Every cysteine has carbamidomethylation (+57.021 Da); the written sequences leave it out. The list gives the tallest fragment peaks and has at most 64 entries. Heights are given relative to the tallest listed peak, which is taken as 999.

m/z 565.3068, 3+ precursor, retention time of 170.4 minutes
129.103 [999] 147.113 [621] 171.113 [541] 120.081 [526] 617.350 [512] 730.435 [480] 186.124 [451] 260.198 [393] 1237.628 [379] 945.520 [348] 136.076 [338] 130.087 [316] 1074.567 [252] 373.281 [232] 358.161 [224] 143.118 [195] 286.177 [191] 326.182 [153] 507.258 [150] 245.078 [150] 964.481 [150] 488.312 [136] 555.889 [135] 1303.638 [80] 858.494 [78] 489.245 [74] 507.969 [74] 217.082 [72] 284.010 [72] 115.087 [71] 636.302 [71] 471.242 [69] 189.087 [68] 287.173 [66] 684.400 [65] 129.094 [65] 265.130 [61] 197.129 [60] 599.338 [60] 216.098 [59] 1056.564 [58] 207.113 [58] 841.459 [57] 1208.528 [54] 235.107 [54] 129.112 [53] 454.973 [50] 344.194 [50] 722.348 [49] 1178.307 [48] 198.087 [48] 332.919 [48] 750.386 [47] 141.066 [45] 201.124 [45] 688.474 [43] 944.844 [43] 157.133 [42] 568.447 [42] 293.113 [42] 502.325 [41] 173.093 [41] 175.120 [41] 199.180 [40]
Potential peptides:
* IGTGKYESQIEDLIK 99%
Modified residues: none | Calculated monoisotopic mass: 1692.8934 Da | Precursor mass error: +3.0 ppm | Cleavages seen: 11 of 14 | Protein match: E3 SUMO-protein ligase KIAA1586 (KIAA1586, Q9HCI6) | Location: 569-583 | Residues the ladder does not order: I1-G2, T3-K5
Annotation: 147.113 is y1 +K, 260.198 is y2 +I, 373.281 is y3 +L, 488.312 is y4 +D, 617.350 is y5 +E, 730.435 is y6 +I, 858.494 is y7 +Q, 945.520 is y8 +S, 1074.567 is y9 +E, 1237.628 is y10 +Y, 171.113 is b2 +IG, 964.481 is b9, 129.103 is y1-H2O, 130.087 is y1-NH3, 599.338 is y5-H2O, 841.459 is y7-NH3, 1056.564 is y9-H2O, 143.118 is a2, 186.124 is int(GK), 189.087 is int(ES-CO), 198.087 is int(SQ-H2O), 216.098 is int(SQ), 217.082 is int(ES), 245.078 is int(ED), 287.173 is int(TGK), 293.113 is int(YE), 344.194 is int(GTGK), 358.161 is int(IED), 471.242 is int(IEDL), 136.076 is imm. Y

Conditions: Source species: Homo sapiens. Sample conditions: strain: HEK293T; material: cells; method: Q Exactive, data-dependent MS/MS. Proteolysis was carried out with trypsin. Fragmentation = HCD.